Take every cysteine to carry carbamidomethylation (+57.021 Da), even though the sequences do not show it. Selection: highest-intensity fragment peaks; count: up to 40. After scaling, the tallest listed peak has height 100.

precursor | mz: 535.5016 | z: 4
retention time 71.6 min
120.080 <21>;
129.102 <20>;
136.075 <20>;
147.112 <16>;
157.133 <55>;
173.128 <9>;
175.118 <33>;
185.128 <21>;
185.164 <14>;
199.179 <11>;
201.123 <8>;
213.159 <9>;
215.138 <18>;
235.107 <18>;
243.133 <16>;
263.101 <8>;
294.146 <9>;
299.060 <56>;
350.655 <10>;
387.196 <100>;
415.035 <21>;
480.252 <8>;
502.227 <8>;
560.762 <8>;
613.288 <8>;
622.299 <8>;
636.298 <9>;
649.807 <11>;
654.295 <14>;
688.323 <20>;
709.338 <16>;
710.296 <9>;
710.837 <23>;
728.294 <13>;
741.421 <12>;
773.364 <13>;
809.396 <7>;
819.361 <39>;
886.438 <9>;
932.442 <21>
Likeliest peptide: SN[+0.9840]GMHSLIATGHLMSVDPDR - 90%
PTMs: deamidation on N2 | Error: -5.2 ppm | Intensity explained: 33% | Protein match: Pre-rRNA-processing protein TSR1 homolog (TSR1, Q2NL82) | Protein's organism: Homo sapiens | Observed mass: 2137.977 Da
Marked peaks: y1 (175.118), y3 (387.196), y4 (502.227), y12²⁺ (649.807), y6 (688.323), b7 (728.294), y7 (819.361), y8 (932.442)

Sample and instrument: Sample from Homo sapiens. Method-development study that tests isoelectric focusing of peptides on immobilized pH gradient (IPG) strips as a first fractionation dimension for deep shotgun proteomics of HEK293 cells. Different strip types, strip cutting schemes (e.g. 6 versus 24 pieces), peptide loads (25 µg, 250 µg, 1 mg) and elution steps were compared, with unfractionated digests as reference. Sample details: run type: fraction series; strain: HEK293; material: cells; dose: 1 mg peptide; fraction: 03. Protease for the digest: trypsin. Fragmentation mode: HCD.